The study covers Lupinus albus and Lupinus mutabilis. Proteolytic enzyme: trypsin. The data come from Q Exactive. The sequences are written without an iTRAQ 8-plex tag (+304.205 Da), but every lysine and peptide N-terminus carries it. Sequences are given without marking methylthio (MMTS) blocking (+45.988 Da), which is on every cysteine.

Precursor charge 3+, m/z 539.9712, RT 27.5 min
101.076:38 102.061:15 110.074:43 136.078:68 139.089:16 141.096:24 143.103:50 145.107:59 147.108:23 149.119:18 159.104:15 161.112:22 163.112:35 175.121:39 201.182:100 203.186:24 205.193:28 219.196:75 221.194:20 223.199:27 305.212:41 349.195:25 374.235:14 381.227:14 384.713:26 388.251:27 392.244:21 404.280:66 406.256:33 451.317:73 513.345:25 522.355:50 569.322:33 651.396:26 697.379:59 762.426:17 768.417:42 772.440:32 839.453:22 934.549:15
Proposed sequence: TYQAAQEAK (secure)
Modifications: only the fixed ones; Elemental formula: C57[13C]14H116N18[15N]2O22; Calculated monoisotopic mass: 1616.8983 Da; Observed mass: 1616.892 Da; Stretches of unproven order: none
Identified fragments: 305.212 -> whole tag; 381.227 -> y4-H2O++; 406.256 -> b1; 451.317 -> y1; 522.355 -> y2; 569.322 -> b2; 651.396 -> y3; 697.379 -> b3; 762.426 -> y4-NH3; 768.417 -> b4; 839.453 -> b5